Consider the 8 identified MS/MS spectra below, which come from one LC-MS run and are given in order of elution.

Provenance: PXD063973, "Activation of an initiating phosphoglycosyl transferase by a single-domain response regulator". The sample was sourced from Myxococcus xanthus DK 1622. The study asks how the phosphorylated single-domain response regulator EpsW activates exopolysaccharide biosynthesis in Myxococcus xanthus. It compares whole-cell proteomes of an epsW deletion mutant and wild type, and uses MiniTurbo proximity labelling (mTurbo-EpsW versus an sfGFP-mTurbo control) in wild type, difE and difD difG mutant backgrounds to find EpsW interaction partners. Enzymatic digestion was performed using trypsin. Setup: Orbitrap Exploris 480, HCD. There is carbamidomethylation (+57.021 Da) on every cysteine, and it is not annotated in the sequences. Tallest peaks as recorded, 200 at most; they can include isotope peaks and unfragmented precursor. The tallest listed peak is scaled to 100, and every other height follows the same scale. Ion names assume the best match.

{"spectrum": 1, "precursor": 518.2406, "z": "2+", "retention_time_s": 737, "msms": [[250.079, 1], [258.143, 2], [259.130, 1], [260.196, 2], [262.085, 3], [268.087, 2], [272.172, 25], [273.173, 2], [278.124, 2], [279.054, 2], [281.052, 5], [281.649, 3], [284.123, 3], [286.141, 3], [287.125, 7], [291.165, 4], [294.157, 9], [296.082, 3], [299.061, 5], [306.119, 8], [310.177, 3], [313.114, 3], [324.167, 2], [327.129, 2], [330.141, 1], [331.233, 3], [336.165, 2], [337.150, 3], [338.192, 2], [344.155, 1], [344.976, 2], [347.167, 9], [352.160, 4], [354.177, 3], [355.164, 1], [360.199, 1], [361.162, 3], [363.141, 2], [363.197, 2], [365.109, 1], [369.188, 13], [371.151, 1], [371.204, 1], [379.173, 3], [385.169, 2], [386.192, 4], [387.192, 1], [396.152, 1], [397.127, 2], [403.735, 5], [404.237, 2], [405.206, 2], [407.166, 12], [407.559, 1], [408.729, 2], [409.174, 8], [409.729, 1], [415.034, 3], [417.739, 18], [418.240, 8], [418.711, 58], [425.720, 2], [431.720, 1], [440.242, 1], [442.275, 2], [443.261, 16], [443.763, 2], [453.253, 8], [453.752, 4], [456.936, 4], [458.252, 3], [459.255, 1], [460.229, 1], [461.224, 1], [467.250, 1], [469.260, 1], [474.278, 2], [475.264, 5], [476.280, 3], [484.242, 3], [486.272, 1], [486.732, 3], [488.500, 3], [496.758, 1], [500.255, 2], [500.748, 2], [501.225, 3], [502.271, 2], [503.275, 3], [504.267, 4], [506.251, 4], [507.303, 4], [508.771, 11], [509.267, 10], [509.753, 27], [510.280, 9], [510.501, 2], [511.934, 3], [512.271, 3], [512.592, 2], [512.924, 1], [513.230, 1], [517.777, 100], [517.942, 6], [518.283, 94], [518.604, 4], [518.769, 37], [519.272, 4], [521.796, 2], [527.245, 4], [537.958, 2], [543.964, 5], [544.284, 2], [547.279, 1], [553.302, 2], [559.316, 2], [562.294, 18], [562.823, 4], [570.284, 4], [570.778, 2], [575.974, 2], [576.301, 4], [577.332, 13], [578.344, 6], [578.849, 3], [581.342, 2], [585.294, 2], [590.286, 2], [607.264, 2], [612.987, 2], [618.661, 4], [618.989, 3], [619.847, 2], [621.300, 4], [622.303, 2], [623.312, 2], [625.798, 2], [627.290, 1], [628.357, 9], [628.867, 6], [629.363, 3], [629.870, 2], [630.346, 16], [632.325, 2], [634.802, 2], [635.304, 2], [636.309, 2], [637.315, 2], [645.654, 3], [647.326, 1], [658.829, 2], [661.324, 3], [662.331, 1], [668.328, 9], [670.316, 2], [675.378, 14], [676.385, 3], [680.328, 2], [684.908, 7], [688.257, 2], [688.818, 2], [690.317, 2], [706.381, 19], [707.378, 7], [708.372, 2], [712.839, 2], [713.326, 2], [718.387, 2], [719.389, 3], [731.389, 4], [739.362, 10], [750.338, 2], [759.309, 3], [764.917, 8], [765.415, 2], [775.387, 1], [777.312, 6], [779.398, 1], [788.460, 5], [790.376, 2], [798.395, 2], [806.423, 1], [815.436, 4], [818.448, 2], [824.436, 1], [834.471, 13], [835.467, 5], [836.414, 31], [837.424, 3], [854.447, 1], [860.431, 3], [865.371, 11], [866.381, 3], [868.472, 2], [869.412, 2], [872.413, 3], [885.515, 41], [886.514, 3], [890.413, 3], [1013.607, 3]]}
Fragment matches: y2 = 272.172 | y5 = 621.300 | y6 = 750.338 | y7 = 865.371 | b3 = 286.141 | y3-18 = 369.188 | a3 = 258.143 | y2 isotope = 273.173 | y5 isotope = 622.303 | y7 isotope = 866.381
Possible peptides:
#1 AVDEYADPR	0.90
Probable co-eluting peptide: SNQNTCLNQKPIISKGDR [z=4] - b3 = 330.141 | y3 = 347.167 | y4 = 475.264 | y5 = 562.294 | y6 = 675.378 | y7 = 788.460 | y8 = 885.515 | y9 = 1013.607

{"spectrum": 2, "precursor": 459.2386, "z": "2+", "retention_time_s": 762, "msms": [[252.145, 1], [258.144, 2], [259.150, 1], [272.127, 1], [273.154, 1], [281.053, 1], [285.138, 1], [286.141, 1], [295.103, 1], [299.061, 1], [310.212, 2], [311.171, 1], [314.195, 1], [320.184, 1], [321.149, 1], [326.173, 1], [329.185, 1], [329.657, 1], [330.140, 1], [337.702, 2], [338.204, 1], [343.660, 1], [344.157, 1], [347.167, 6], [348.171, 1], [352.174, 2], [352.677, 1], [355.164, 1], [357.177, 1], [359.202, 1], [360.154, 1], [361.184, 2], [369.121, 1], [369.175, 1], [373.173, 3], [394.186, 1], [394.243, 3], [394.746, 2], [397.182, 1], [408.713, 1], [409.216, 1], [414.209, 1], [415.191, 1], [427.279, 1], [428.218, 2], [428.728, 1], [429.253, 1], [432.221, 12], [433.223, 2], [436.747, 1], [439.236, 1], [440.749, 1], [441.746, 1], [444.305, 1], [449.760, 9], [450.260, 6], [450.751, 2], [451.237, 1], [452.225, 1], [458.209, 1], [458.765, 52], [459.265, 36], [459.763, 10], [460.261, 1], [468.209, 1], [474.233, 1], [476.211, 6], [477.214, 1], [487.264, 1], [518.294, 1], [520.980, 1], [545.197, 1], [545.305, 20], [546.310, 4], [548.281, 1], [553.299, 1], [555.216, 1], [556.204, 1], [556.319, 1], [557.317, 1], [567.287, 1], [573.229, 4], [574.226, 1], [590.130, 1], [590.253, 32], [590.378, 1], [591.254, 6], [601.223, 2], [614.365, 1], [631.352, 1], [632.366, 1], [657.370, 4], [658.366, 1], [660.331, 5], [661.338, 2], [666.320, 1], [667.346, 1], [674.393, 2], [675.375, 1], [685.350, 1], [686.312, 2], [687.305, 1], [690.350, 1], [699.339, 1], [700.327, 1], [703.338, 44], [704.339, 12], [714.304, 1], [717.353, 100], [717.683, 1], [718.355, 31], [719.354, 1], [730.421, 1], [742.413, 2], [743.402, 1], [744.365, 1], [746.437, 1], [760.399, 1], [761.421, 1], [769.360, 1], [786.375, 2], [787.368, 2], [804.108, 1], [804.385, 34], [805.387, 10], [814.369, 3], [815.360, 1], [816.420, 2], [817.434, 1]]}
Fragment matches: y3 = 361.184 | y4 = 432.221 | y5 = 545.305 | y5^2+ = 273.154 | y6 = 660.331 | y7 = 717.353 | y8 = 816.420 | y8^2+ = 408.713 | b3 = 258.144 | b4 = 373.173 | y3-17 = 344.157 | y4-18 = 414.209 | y4-17 = 415.191 | y7-18 = 699.339 | y7-17 = 700.327 | b4-18 = 355.164 | internal-GDI = 286.141 | internal-GDIA = 357.177 | y8^2+ isotope = 409.216 | y4 isotope = 433.223 | y5 isotope = 546.310 | y6 isotope = 661.338 | y7 isotope = 718.355 | y7 2nd isotope = 719.354
Possible peptides:
#1 TVGDIAEGR	0.99

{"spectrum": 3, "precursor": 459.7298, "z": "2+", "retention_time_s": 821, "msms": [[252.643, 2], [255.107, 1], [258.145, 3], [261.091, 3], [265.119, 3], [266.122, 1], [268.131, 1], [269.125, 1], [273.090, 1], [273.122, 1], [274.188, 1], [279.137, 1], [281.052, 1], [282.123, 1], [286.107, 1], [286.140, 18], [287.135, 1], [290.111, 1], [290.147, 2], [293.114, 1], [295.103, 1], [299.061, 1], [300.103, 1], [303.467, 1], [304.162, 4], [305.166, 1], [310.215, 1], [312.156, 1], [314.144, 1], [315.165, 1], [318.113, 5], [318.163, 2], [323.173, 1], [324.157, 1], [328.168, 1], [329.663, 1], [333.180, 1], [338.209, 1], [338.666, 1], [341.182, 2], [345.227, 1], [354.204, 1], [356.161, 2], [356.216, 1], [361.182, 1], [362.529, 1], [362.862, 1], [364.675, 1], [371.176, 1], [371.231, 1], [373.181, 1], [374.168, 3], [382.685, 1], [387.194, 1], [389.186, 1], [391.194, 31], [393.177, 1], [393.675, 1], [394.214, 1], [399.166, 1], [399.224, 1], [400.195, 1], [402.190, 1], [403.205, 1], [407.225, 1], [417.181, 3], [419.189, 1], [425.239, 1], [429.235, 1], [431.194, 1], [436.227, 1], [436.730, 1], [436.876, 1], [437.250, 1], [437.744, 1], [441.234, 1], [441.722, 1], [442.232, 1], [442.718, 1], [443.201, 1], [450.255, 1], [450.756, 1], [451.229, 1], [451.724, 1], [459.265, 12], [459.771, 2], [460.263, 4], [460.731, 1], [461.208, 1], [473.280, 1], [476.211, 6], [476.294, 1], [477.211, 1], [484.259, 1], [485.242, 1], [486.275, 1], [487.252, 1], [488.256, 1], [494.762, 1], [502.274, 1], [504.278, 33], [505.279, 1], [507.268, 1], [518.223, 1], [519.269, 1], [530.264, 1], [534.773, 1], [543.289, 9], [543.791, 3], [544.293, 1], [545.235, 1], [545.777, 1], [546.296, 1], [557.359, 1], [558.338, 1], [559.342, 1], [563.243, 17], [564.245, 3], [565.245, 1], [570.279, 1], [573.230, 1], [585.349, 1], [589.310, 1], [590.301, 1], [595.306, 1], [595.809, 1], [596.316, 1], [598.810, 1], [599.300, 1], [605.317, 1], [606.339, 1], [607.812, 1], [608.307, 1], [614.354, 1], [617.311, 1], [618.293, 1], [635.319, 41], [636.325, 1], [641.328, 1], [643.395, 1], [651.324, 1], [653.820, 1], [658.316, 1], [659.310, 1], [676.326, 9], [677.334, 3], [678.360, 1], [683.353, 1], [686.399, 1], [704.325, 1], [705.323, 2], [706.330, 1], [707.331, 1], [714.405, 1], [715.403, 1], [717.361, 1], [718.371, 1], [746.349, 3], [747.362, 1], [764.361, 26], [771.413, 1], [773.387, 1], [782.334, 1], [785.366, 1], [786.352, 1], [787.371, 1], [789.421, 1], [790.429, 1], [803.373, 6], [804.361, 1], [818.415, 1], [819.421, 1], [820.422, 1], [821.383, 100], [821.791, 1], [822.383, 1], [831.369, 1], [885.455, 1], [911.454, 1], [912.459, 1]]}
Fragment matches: y2 = 290.147 | y3 = 419.189 | y4 = 476.211 | y5 = 563.243 | y5^2+ = 282.123 | y6 = 676.326 | y6^2+ = 338.666 | b3 = 356.216 | y2-17 = 273.122 | y5-18 = 545.235 | y6-18 = 658.316 | y6-18^2+ = 329.663 | b3-18 = 338.209 | b4-18 = 425.239 | y4 isotope = 477.211 | y5 isotope = 564.245 | y5 2nd isotope = 565.245 | y6 isotope = 677.334
Possible peptides:
#1 ELLSGEDR	0.90
Probable co-eluting peptide: VGEMISER [z=2] - b3 = 286.140 | y2 = 304.162 | y3 = 391.194 | b4 = 417.181 | y4 = 504.278 | b5 = 530.264 | y5 = 635.319 | y6 = 764.361 | y7 = 821.383

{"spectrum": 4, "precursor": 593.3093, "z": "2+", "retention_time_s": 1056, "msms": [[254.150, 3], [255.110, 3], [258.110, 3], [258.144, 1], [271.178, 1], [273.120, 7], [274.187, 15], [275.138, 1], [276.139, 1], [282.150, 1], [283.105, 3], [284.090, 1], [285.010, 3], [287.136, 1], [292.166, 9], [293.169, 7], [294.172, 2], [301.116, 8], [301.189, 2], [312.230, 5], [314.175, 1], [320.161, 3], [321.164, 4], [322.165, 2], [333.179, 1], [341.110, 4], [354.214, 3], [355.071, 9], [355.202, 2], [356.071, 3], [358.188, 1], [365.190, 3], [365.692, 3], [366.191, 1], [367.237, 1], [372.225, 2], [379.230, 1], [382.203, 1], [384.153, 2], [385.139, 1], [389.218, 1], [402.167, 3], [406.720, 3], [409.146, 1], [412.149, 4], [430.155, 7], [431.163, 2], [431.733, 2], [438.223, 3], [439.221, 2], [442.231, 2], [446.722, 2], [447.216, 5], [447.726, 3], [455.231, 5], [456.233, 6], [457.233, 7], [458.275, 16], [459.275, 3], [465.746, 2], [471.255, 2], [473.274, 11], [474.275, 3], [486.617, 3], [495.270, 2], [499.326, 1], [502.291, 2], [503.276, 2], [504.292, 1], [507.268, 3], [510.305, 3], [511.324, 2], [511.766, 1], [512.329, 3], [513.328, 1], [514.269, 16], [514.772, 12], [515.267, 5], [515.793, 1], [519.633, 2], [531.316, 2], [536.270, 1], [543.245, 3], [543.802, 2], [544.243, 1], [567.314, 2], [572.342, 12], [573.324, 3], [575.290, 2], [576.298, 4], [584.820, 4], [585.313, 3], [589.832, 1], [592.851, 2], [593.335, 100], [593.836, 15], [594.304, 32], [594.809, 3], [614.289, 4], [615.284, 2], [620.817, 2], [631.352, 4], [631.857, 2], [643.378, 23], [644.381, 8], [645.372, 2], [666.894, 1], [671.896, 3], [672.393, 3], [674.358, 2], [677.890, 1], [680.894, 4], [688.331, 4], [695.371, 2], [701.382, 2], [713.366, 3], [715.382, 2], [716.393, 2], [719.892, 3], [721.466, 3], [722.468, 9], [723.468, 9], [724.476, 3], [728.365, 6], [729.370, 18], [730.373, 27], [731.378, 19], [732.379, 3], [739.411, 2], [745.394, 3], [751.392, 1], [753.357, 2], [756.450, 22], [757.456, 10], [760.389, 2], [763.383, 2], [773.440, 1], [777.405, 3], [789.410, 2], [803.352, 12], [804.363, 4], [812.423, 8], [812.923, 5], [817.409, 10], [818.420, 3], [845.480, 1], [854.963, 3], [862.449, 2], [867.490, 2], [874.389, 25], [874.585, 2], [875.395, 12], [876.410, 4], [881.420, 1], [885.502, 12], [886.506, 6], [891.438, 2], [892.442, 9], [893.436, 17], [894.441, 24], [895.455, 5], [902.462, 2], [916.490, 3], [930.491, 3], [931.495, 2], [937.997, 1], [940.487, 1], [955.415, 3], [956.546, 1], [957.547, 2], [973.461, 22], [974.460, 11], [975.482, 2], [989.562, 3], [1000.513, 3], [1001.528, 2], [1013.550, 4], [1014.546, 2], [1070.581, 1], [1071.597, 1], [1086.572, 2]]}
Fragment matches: y4 = 458.275 | y6 = 688.331 | y7 = 803.352 | y8 = 874.389 | y9 = 973.461 | b3 = 312.230 | y4 isotope = 459.275 | y8 isotope = 875.395 | y9 isotope = 974.460
Possible peptides:
#1 VLVADDDPVSR	0.90

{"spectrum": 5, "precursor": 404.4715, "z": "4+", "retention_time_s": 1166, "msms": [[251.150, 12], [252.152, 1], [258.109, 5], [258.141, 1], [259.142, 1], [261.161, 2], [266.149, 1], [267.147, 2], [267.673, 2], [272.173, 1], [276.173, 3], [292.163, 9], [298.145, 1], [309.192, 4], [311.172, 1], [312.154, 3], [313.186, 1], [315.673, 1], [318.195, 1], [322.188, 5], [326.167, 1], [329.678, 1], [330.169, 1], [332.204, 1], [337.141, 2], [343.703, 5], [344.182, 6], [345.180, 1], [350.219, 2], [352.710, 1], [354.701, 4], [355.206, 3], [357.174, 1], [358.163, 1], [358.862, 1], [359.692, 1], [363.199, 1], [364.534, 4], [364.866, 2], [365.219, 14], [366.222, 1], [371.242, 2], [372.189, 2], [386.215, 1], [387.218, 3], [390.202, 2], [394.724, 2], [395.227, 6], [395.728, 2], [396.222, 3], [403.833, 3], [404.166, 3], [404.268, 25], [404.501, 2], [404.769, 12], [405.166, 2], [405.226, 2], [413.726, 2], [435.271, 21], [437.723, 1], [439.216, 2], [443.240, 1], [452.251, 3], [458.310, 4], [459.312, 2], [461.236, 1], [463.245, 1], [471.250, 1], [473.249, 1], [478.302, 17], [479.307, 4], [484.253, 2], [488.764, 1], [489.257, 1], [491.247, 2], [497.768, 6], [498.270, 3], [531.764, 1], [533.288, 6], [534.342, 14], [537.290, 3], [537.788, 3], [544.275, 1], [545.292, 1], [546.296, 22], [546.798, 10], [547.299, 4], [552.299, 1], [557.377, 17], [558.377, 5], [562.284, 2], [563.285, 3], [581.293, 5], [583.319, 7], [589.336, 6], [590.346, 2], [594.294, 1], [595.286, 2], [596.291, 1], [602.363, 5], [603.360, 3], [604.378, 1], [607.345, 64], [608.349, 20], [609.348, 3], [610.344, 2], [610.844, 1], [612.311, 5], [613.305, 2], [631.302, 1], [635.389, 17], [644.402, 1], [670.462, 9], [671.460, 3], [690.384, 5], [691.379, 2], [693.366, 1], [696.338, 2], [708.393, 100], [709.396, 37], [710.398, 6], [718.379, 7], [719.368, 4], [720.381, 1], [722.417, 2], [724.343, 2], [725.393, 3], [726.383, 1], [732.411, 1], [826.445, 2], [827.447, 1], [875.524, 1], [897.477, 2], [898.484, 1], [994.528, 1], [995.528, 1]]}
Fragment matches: y4 = 484.253 | y5 = 612.311 | y6 = 725.393 | y6^2+ = 363.199 | y7 = 826.445 | y7^2+ = 413.726 | y8 = 897.477 | y9 = 994.528 | y9^2+ = 497.768 | y10^2+ = 546.296 | y10^3+ = 364.534 | b5^2+ = 311.172 | b6 = 718.379 | b6^2+ = 359.692 | y5-18 = 594.294 | y5-17 = 595.286 | y5-17^2+ = 298.145 | y9-18^2+ = 488.764 | y9-17^2+ = 489.257 | y10-18^2+ = 537.290 | b7-18^2+ = 386.215 | y10^3+ isotope = 364.866 | y9^2+ isotope = 498.270 | y10-18^2+ isotope = 537.788 | y10^2+ isotope = 546.798 | y10^2+ 2nd isotope = 547.299 | y5-17 isotope = 596.291 | y7 isotope = 827.447 | y8 isotope = 898.484 | y9 isotope = 995.528
Possible peptides:
#1 TFFKPPATLQEHAK	0.90
Probable co-eluting peptide: VTELFAK [z=2] - y3 = 365.219 | y4 = 478.302 | y5 = 607.345 | y6 = 708.393

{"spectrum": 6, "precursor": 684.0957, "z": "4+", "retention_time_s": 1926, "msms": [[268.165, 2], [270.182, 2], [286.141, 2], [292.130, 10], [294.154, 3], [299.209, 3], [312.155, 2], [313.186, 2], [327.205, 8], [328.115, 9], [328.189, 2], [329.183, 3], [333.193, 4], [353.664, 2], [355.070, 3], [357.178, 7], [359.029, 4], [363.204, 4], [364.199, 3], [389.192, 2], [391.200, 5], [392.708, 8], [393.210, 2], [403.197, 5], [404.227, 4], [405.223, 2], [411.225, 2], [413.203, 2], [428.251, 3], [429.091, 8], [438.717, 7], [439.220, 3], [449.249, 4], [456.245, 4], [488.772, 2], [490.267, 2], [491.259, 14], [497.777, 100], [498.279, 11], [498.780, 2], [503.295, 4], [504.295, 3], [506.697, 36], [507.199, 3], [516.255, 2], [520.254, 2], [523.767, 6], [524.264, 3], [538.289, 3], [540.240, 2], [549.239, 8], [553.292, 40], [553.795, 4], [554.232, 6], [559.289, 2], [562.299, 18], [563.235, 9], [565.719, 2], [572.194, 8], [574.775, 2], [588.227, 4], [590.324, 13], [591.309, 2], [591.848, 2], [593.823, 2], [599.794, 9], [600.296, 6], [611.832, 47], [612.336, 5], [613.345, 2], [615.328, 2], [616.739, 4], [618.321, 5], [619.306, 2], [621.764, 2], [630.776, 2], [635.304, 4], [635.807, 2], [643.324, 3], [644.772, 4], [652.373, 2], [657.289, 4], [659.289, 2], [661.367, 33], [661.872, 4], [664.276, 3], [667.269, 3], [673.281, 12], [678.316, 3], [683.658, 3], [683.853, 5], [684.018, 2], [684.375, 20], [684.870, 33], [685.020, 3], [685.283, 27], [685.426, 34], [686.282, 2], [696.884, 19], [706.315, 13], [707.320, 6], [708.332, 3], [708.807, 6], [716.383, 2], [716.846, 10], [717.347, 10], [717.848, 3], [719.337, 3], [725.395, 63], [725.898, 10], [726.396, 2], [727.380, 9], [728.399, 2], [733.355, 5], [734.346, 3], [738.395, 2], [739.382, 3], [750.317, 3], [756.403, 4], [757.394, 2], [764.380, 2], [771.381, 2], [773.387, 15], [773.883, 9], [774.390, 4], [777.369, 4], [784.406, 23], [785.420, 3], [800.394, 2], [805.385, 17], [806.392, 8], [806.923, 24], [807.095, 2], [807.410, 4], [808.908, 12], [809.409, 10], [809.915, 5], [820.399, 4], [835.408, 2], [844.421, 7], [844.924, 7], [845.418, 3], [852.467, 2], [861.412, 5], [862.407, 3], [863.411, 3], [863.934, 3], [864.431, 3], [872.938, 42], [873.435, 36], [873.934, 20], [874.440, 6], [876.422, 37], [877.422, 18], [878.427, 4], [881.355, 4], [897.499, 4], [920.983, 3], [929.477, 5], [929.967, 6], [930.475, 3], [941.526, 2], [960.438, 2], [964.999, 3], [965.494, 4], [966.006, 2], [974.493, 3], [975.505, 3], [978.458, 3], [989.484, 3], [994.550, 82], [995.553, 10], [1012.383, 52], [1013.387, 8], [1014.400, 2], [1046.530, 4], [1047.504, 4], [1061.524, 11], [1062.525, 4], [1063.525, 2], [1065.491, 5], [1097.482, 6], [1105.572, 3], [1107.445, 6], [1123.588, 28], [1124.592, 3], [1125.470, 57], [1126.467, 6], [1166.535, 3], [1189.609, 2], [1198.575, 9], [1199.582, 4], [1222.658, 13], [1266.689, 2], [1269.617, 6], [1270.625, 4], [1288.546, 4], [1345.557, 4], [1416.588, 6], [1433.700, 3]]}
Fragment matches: y4 = 503.295 | y5 = 618.321 | y6 = 733.355 | y7 = 861.412 | y8 = 974.493 | y9 = 1061.524 | y10 = 1198.575 | y10^2+ = 599.794 | y11 = 1269.617 | y12^2+ = 716.846 | y13^2+ = 773.387 | y14^2+ = 808.908 | y15^2+ = 844.421 | y16^2+ = 872.938 | y17^2+ = 929.477 | y18^2+ = 964.999 | b3 = 294.154 | b7 = 706.315 | b7^2+ = 353.664 | b8 = 805.385 | b8^2+ = 403.197 | b9 = 876.422 | b9^2+ = 438.717 | b11 = 1046.530 | b11^2+ = 523.767 | b12^2+ = 559.289 | y12-17^2+ = 708.332 | y13-18^2+ = 764.380 | y14-17^2+ = 800.394 | y15-18^2+ = 835.408 | y16-18^2+ = 863.934 | y21-18^2+ = 1105.572 | internal-AIGA = 313.186 | internal-SLQ = 329.183 | internal-LQD = 357.178 | b9^2+ isotope = 439.220 | b11^2+ isotope = 524.264 | y10^2+ isotope = 600.296 | b7 isotope = 707.320 | y12^2+ isotope = 717.347 | y12^2+ 2nd isotope = 717.848 | y13^2+ isotope = 773.883 | y13^2+ 2nd isotope = 774.390 | b8 isotope = 806.392 | y14^2+ isotope = 809.409 | y14^2+ 2nd isotope = 809.915 | y15^2+ isotope = 844.924 | y15^2+ 2nd isotope = 845.418 | y16-18^2+ isotope = 864.431 | y16^2+ isotope = 873.435 | y16^2+ 2nd isotope = 873.934 | y16^2+ 3rd isotope = 874.440 | b9 isotope = 877.422 | b9 2nd isotope = 878.427 | y18^2+ isotope = 965.494 | y8 isotope = 975.505 | y9 isotope = 1062.525 | y9 2nd isotope = 1063.525 | y10 isotope = 1199.582 | y11 isotope = 1270.625
Possible peptides:
#1 GVHPDEAVAIGAALYAHSLQDDTNLR	0.99
Probable co-eluting peptide: MMGHDLPDDLYGAVVEPLGHVSAASR [z=4] - y4 = 404.227 | y5 = 491.259 | b5 = 572.194 | y6 = 590.324 | b6 = 685.283 | y7 = 727.380 | y8 = 784.406 | y10 = 994.550 | b9 = 1012.383 | y11 = 1123.588 | b10 = 1125.470 | y12 = 1222.658 | b12 = 1345.557 | b13 = 1416.588

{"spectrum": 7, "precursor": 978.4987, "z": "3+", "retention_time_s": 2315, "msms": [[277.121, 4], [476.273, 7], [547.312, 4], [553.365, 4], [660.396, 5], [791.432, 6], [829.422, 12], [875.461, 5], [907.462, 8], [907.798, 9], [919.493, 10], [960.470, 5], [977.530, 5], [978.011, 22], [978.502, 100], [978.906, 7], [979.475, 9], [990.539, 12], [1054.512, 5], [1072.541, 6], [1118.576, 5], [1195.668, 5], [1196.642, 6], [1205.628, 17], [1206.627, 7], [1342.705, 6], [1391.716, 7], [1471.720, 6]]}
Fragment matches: y4 = 476.273 | y5 = 547.312 | y6 = 660.396 | y7 = 791.432 | y8 = 919.493 | y9 = 990.539 | y10 = 1118.576 | y11 = 1205.628 | y13 = 1391.716 | b12 = 1195.668 | b13 = 1342.705 | b16^2+ = 829.422 | parent^3+ = 978.502 | internal-FE = 277.121 | y11 isotope = 1206.627
Possible peptides:
#1 IAGLLHLGDASFFEADASQAQMLASIEK	0.90

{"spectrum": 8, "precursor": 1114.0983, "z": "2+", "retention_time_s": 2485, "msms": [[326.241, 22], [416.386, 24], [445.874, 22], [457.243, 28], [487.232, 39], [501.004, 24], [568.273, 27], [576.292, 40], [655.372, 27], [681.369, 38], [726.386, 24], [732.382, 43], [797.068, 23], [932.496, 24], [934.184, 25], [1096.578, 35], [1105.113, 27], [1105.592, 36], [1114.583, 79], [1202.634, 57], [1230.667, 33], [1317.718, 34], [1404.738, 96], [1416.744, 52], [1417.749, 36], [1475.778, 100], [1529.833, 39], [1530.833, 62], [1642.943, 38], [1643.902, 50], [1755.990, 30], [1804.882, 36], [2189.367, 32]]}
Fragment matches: y6 = 576.292 | y8 = 732.382 | y10 = 932.496 | y13 = 1202.634 | y15 = 1416.744 | y16 = 1529.833 | y18 = 1755.990 | b11 = 1096.578 | b6-17 = 568.273 | b7-17 = 681.369 | parent-18^2+ = 1105.113 | parent-17^2+ = 1105.592 | y15 isotope = 1417.749 | y16 isotope = 1530.833
Possible peptides:
#1 QSGQALLLDVAAQSLGVGVMGGR	0.90